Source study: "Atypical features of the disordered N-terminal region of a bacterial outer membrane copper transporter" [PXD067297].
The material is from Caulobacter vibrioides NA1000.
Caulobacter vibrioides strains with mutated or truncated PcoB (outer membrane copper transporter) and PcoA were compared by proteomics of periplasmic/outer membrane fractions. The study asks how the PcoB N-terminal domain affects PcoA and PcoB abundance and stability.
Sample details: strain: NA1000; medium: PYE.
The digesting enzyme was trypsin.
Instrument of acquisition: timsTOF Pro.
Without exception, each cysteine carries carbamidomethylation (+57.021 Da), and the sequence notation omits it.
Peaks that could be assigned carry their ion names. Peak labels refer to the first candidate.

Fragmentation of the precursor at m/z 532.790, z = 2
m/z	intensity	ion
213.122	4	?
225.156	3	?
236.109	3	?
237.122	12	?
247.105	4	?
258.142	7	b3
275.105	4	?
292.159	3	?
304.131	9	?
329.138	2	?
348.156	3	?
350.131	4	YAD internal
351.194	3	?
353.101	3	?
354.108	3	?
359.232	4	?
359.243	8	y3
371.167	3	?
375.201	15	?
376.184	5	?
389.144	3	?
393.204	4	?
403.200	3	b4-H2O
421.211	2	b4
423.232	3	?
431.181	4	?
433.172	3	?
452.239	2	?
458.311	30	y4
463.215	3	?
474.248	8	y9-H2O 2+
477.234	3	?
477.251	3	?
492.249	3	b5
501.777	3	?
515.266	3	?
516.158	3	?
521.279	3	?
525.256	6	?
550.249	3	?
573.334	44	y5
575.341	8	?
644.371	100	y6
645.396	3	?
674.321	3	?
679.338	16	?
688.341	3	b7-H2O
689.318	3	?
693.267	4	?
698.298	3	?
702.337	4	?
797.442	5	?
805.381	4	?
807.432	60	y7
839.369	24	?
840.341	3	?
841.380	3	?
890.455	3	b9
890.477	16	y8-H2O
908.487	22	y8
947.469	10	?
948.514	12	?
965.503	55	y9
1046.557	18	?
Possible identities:
1. VGTYADVLAR (high)
Modifications: none; Calculated monoisotopic mass: 1063.5662 Da; Matched intensity: 60%; Cleavages seen: 8 of 9; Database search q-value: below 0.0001